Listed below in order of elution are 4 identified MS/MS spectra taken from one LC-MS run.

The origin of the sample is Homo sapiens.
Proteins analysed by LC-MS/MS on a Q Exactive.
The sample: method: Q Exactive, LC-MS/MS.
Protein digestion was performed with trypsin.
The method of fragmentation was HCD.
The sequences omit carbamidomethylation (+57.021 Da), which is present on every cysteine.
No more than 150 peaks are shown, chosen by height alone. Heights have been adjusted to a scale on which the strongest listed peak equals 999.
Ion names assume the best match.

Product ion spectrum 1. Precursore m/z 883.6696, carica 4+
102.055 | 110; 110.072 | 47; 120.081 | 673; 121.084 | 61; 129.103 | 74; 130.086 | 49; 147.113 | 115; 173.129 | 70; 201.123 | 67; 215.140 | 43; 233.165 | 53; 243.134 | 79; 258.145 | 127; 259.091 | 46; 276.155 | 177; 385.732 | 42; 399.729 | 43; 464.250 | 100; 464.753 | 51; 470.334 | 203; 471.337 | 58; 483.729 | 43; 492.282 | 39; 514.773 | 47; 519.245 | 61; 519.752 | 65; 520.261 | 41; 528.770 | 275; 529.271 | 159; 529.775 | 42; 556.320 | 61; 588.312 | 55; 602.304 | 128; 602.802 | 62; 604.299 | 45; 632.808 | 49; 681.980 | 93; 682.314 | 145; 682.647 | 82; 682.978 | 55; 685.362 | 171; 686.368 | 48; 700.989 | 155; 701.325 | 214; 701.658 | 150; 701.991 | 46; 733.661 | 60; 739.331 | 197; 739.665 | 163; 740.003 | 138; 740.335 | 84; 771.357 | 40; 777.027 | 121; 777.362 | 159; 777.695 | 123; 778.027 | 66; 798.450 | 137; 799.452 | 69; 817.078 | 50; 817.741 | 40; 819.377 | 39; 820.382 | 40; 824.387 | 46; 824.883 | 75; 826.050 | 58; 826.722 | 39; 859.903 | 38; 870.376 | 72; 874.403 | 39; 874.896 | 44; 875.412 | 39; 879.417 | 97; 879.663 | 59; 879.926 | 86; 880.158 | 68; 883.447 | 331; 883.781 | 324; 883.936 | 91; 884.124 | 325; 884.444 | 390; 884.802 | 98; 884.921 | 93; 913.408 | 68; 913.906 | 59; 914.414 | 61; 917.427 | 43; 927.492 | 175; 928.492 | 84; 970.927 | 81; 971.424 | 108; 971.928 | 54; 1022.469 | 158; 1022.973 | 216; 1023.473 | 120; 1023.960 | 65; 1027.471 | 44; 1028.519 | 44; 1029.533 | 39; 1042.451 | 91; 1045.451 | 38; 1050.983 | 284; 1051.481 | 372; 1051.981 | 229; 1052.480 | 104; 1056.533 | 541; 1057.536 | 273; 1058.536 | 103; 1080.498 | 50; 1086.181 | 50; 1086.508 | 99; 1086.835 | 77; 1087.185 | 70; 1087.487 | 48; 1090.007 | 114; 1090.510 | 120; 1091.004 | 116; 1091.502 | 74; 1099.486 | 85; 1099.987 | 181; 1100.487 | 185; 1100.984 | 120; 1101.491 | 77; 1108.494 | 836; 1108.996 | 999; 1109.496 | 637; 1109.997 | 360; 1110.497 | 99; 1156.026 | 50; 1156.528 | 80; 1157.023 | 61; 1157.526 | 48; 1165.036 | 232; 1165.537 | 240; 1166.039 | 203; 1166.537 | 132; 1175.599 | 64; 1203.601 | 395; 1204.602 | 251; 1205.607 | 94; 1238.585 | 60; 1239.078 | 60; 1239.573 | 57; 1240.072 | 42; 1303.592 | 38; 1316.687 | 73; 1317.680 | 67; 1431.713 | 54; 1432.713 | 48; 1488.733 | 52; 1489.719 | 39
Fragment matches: 147.113 [y1 +K] | 276.155 [y2 +E] | 870.376 [y6] | 824.387 [y13²⁺] | 859.903 [y14²⁺ +A] | 1022.469 [y17²⁺ +PNN] | 681.980 [y17³⁺] | 1050.983 [y18²⁺ +G] | 700.989 [y18³⁺] | 1108.494 [y19²⁺ +N[+0.9840]] | 739.331 [y19³⁺] | 1165.036 [y20²⁺ +I] | 777.027 [y20³⁺] | 826.050 [y21³⁺ +F] | 556.320 [b5] | 685.362 [b6 +E] | 798.450 [b7 +L] | 399.729 [b7²⁺] | 927.492 [b8 +E] | 464.250 [b8²⁺] | 1056.533 [b9 +E] | 528.770 [b9²⁺] | 1203.601 [b10 +F] | 602.304 [b10²⁺] | 1316.687 [b11 +I] | 1431.713 [b12 +N[+0.9840]] | 1488.733 [b13 +G] | 1086.181 [b28³⁺] | 129.103 [y1-H2O] | 130.086 [y1-NH3] | 258.145 [y2-H2O] | 1099.486 [y19-H2O²⁺] | 1099.987 [y19-NH3²⁺] | 1156.026 [y20-H2O²⁺] | 1156.528 [y20-NH3²⁺] | 520.261 [b9-NH3²⁺] | 1175.599 [a10] | 879.417 [precursor-NH3⁴⁺] | 215.140 [int. EL-CO] | 243.134 [int. EL] | 259.091 [int. EE] | 519.245 [int. LEEF] | 102.055 [imm E] | 110.072 [imm H] | 120.081 [imm F] | 121.084 [imm F+i] | 464.753 [b8²⁺+i] | 529.271 [b9²⁺+i] | 529.775 [b9²⁺+2i] | 602.802 [b10²⁺+i] | 682.314 [y17³⁺+i] | 682.647 [y17³⁺+2i] | 682.978 [y17³⁺+3i] | 686.368 [b6+i] | 701.325 [y18³⁺+i] | 701.658 [y18³⁺+2i] | 701.991 [y18³⁺+3i] | 739.665 [y19³⁺+i] | 740.003 [y19³⁺+2i] | 740.335 [y19³⁺+3i] | 777.362 [y20³⁺+i] | 777.695 [y20³⁺+2i] | 778.027 [y20³⁺+3i] | 799.452 [b7+i] | 824.883 [y13²⁺+i] | 879.663 [precursor-NH3⁴⁺+i] | 928.492 [b8+i] | 1022.973 [y17²⁺+i] | 1023.473 [y17²⁺+2i] | 1051.481 [y18²⁺+i] | 1051.981 [y18²⁺+2i] | 1052.480 [y18²⁺+3i] | 1057.536 [b9+i] | 1058.536 [b9+2i] | 1086.508 [b28³⁺+i] | 1086.835 [b28³⁺+2i] | 1100.487 [y19-NH3²⁺+i] | 1100.984 [y19-NH3²⁺+2i] | 1101.491 [y19-NH3²⁺+3i] | 1108.996 [y19²⁺+i] | 1109.496 [y19²⁺+2i] | 1109.997 [y19²⁺+3i] | 1157.023 [y20-NH3²⁺+i] | 1157.526 [y20-NH3²⁺+2i] | 1165.537 [y20²⁺+i] | 1166.039 [y20²⁺+2i] | 1166.537 [y20²⁺+3i] | 1204.602 [b10+i] | 1205.607 [b10+2i] | 1317.680 [b11+i] | 1432.713 [b12+i]
Plausible peptides:
#1 TNRLAELEEFIN[+0.9840]GPNNAHIQQVGDRCYDEK (0.90)
Mods: deamidation on N12
Elemental formula: C149H231N45O53S
Theoretical neutral mass: 3530.6485 Da
Mass error: +0.2 ppm
Backbone bonds with an ion: 14 of 29
Observed mass: 3530.649 Da
Stretches of unproven order: T1-A5, P14-N16, H18-D24, R25-D28

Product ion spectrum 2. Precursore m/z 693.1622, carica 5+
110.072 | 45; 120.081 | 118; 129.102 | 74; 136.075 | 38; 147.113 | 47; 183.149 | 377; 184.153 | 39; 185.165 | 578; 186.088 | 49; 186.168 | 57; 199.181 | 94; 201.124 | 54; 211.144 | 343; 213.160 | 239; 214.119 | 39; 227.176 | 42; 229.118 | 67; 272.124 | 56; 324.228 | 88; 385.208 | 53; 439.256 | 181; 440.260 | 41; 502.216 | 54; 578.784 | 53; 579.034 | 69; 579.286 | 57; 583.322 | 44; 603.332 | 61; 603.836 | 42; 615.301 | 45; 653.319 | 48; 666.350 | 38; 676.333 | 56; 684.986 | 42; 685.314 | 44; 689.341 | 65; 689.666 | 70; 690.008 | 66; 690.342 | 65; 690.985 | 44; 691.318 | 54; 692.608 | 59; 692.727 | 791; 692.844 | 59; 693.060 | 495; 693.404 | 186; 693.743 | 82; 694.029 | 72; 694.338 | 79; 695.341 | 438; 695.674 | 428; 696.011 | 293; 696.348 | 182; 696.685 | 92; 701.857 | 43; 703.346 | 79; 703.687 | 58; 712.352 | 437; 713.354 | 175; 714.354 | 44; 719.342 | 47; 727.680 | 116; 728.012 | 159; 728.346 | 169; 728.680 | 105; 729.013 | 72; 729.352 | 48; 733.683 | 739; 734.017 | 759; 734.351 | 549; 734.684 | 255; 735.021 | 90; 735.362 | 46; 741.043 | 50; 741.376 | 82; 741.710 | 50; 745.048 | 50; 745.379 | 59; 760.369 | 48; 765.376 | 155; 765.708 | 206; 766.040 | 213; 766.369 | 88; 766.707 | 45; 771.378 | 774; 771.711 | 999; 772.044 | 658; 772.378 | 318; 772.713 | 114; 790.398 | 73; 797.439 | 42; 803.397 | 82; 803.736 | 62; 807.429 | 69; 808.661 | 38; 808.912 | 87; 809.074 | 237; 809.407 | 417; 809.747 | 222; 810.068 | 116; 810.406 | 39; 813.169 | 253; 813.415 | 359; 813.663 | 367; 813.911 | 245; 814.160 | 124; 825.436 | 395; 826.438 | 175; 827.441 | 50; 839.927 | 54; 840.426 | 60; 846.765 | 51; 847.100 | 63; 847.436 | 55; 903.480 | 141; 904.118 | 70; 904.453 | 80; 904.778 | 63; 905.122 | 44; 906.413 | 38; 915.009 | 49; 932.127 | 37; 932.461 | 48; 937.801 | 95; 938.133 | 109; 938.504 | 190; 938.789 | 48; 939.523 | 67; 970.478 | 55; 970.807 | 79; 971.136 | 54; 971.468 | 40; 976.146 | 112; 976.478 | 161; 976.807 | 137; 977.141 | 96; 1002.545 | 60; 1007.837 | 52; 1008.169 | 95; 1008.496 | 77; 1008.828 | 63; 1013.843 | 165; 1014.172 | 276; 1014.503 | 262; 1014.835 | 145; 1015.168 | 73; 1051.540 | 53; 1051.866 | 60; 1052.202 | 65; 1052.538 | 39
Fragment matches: 147.113 [y1 +K] | 603.332 [y9²⁺] | 676.333 [y16³⁺] | 695.341 [y17³⁺ +G] | 733.683 [y18³⁺ +D] | 771.378 [y19³⁺ +I] | 809.074 [y20³⁺ +I] | 846.765 [y21³⁺ +I] | 904.118 [y23³⁺ +GD] | 937.801 [y24³⁺ +T] | 976.146 [y25³⁺ +D] | 1013.843 [y26³⁺ +L] | 1051.540 [y27³⁺ +L] | 213.160 [b2 +LV] | 129.102 [y1-H2O] | 185.165 [a2] | 324.228 [int. PLL] | 439.256 [int. PLLD] | 136.075 [imm Y] | 186.168 [a2+i] | 440.260 [int. PLLD+i] | 603.836 [y9²⁺+i] | 695.674 [y17³⁺+i] | 696.011 [y17³⁺+2i] | 696.348 [y17³⁺+3i] | 734.017 [y18³⁺+i] | 734.351 [y18³⁺+2i] | 734.684 [y18³⁺+3i] | 771.711 [y19³⁺+i] | 772.044 [y19³⁺+2i] | 772.378 [y19³⁺+3i] | 809.407 [y20³⁺+i] | 809.747 [y20³⁺+2i] | 847.100 [y21³⁺+i] | 847.436 [y21³⁺+2i] | 904.453 [y23³⁺+i] | 938.133 [y24³⁺+i] | 976.478 [y25³⁺+i] | 976.807 [y25³⁺+2i] | 977.141 [y25³⁺+3i] | 1014.172 [y26³⁺+i] | 1014.503 [y26³⁺+2i] | 1014.835 [y26³⁺+3i] | 1051.866 [y27³⁺+i] | 1052.202 [y27³⁺+2i] | 1052.538 [y27³⁺+3i]
Plausible peptides:
#1 LVPLLDTGDIIIDGGNSEYRDTTRRCRDLK (0.90)
Mods: only the fixed ones
Elemental formula: C146H245N45O50S
Theoretical neutral mass: 3460.7733 Da
Mass error: +0.4 ppm
Backbone bonds with an ion: 14 of 29
Observed mass: 3460.775 Da
Stretches of unproven order: L1-V2, G8-D9, G15-D21, T22-L29

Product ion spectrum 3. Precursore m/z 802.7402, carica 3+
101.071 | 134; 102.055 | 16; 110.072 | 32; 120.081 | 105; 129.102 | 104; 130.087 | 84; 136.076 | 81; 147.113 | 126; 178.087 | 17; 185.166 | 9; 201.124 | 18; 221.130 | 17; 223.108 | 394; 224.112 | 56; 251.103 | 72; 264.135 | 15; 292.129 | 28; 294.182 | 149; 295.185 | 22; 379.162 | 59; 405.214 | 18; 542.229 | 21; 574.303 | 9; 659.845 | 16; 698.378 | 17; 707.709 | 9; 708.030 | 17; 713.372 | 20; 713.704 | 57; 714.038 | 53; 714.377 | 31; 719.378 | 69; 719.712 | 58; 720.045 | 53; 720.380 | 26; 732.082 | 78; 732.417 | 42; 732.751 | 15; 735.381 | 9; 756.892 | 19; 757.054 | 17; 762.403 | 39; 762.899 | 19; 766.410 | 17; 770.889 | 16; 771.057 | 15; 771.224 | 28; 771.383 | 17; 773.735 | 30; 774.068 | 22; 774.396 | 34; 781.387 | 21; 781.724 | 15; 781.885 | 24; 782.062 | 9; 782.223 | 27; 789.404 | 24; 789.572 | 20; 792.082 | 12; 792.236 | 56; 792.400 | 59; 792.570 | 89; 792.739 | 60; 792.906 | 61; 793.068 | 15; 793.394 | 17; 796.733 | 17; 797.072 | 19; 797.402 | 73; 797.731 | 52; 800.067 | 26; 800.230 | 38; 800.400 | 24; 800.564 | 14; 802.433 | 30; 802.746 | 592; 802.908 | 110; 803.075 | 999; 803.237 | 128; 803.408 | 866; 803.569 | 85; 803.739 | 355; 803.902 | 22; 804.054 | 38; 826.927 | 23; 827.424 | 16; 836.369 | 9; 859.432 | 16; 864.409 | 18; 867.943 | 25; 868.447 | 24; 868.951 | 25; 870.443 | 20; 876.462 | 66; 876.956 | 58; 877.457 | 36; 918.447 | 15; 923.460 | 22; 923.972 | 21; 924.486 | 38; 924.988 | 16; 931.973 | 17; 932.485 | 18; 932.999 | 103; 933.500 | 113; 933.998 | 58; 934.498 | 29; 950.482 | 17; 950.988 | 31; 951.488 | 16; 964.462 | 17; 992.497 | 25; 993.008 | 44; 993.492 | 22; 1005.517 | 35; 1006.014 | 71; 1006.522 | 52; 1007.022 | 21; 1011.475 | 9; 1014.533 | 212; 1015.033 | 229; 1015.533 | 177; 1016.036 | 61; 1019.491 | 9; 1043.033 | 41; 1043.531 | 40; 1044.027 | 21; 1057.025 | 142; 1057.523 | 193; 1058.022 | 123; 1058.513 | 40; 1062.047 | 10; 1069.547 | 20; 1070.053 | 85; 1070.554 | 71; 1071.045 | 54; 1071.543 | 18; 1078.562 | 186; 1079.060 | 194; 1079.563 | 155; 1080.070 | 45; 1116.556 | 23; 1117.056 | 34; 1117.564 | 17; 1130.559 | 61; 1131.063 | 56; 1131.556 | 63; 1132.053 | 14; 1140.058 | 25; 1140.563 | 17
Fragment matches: 147.113 [y1 +K] | 294.182 [y2 +F] | 864.409 [y7] | 1011.475 [y8 +F] | 762.403 [y12²⁺] | 826.927 [y13²⁺ +E] | 876.462 [y14²⁺ +V] | 932.999 [y15²⁺ +L] | 1014.533 [y16²⁺ +Y] | 1078.562 [y17²⁺ +Q] | 719.378 [y17³⁺] | 773.735 [y18³⁺ +Y] | 251.103 [b2 +SY] | 379.162 [b3 +Q] | 542.229 [b4 +Y] | 698.378 [b11²⁺] | 992.497 [b16²⁺] | 1057.025 [b17²⁺ +E] | 1130.559 [b18²⁺ +F] | 129.102 [y1-H2O] | 130.087 [y1-NH3] | 405.214 [y3-H2O] | 867.943 [y14-NH3²⁺] | 924.486 [y15-NH3²⁺] | 1005.517 [y16-H2O²⁺] | 1006.014 [y16-NH3²⁺] | 1069.547 [y17-H2O²⁺] | 1070.053 [y17-NH3²⁺] | 223.108 [a2] | 796.733 [precursor-H2O³⁺] | 802.746 [precursor³⁺] | 201.124 [int. SI] | 264.135 [int. YQ-CO] | 292.129 [int. YQ] | 101.071 [imm Q] | 102.055 [imm E] | 120.081 [imm F] | 136.076 [imm Y] | 224.112 [a2+i] | 295.185 [y2+i] | 719.712 [y17³⁺+i] | 720.045 [y17³⁺+2i] | 720.380 [y17³⁺+3i] | 762.899 [y12²⁺+i] | 774.068 [y18³⁺+i] | 774.396 [y18³⁺+2i] | 797.072 [precursor-H2O³⁺+i] | 803.075 [precursor³⁺+i] | 803.408 [precursor³⁺+2i] | 803.739 [precursor³⁺+3i] | 827.424 [y13²⁺+i] | 868.447 [y14-NH3²⁺+i] | 868.951 [y14-NH3²⁺+2i] | 876.956 [y14²⁺+i] | 877.457 [y14²⁺+2i] | 924.988 [y15-NH3²⁺+i] | 933.500 [y15²⁺+i] | 933.998 [y15²⁺+2i] | 934.498 [y15²⁺+3i] | 1006.522 [y16-NH3²⁺+i] | 1007.022 [y16-NH3²⁺+2i] | 1015.033 [y16²⁺+i] | 1015.533 [y16²⁺+2i] | 1016.036 [y16²⁺+3i] | 1057.523 [b17²⁺+i] | 1058.022 [b17²⁺+2i] | 1070.554 [y17-NH3²⁺+i] | 1079.060 [y17²⁺+i] | 1079.563 [y17²⁺+2i] | 1080.070 [y17²⁺+3i] | 1131.063 [b18²⁺+i] | 1131.556 [b18²⁺+2i] | 1132.053 [b18²⁺+3i]
Plausible peptides:
#1 SYQYLVESIRRFPSQEEFK (0.99)
Mods: none
Elemental formula: C110H164N28O33
Theoretical neutral mass: 2405.2016 Da
Mass error: -1.2 ppm
Backbone bonds with an ion: 12 of 18
Observed mass: 2405.199 Da
Stretches of unproven order: S8-R11, P13-E16

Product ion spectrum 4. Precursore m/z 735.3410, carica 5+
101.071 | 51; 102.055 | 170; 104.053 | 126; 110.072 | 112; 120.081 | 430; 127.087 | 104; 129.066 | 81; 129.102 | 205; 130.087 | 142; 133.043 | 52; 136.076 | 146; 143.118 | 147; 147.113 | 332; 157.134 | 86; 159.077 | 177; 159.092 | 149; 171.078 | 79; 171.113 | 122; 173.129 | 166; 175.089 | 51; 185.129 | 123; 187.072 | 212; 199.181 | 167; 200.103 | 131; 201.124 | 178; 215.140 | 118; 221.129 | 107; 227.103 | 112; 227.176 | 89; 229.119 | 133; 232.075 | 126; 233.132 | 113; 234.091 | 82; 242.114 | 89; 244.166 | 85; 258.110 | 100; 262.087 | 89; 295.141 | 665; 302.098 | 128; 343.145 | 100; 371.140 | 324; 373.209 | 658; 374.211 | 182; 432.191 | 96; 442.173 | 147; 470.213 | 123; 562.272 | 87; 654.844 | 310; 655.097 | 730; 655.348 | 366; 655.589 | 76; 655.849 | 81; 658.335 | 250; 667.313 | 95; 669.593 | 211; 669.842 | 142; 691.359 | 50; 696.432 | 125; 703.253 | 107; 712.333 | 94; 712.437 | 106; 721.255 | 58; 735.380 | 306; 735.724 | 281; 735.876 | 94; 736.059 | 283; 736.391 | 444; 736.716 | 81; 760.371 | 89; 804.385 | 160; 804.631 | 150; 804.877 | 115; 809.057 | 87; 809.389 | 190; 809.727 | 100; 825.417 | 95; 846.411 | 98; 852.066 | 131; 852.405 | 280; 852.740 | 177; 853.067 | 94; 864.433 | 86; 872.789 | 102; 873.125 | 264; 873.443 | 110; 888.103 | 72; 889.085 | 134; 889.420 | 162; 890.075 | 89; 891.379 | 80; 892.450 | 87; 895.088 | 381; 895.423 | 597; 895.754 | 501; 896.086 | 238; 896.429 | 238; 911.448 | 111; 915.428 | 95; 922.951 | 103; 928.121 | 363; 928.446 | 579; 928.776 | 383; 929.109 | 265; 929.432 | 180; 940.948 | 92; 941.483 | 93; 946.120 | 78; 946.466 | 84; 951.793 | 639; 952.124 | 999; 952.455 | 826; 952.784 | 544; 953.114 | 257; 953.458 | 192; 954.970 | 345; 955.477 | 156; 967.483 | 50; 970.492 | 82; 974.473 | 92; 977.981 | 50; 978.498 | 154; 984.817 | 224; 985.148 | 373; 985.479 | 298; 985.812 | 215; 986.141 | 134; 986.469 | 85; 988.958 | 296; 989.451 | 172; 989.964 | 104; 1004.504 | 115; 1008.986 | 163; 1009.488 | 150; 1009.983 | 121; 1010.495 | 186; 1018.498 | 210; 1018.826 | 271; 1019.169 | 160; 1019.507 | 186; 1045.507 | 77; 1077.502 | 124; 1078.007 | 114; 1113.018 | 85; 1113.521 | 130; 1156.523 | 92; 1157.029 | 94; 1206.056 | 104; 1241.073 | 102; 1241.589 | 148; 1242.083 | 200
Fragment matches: 147.113 [y1 +K] | 373.209 [y3 +PE] | 1008.986 [y16²⁺] | 1077.502 [y17²⁺ +H] | 1113.018 [y18²⁺ +A] | 809.057 [y20³⁺ +SI] | 852.066 [y21³⁺ +E] | 928.121 [y23³⁺ +VE] | 951.793 [y24³⁺ +A] | 984.817 [y25³⁺ +V] | 1018.498 [y26³⁺ +T] | 187.072 [b2 +EG] | 258.110 [b3 +A] | 721.255 [b7] | 891.379 [b9 +VA] | 895.088 [b24³⁺] | 129.102 [y1-H2O] | 130.087 [y1-NH3] | 371.140 [b4-H2O] | 442.173 [b5-H2O] | 703.253 [b7-H2O] | 102.055 [a1] | 159.077 [a2] | 432.191 [int. ACTV] | 101.071 [imm Q] | 104.053 [imm M] | 110.072 [imm H] | 133.043 [imm C(cam)] | 136.076 [imm Y] | 374.211 [y3+i] | 809.389 [y20³⁺+i] | 809.727 [y20³⁺+2i] | 852.405 [y21³⁺+i] | 852.740 [y21³⁺+2i] | 853.067 [y21³⁺+3i] | 895.423 [b24³⁺+i] | 895.754 [b24³⁺+2i] | 896.086 [b24³⁺+3i] | 952.124 [y24³⁺+i] | 952.455 [y24³⁺+2i] | 952.784 [y24³⁺+3i] | 985.148 [y25³⁺+i] | 985.479 [y25³⁺+2i] | 985.812 [y25³⁺+3i] | 1009.488 [y16²⁺+i] | 1009.983 [y16²⁺+2i] | 1018.826 [y26³⁺+i] | 1019.169 [y26³⁺+2i] | 1019.507 [y26³⁺+3i] | 1078.007 [y17²⁺+i] | 1113.521 [y18²⁺+i]
Plausible peptides:
#1 EGAMACTVAVEESIAHHYNNQIRTLMEEDPEK (0.90)
Mods: only the fixed ones
Elemental formula: C153H242N44O55S3
Theoretical neutral mass: 3671.6654 Da
Mass error: +0.9 ppm
Backbone bonds with an ion: 14 of 31
Observed mass: 3671.669 Da
Stretches of unproven order: E1-G2, M4-C6, V10-E11, S13-I14, H17-T24, L25-D29, P30-E31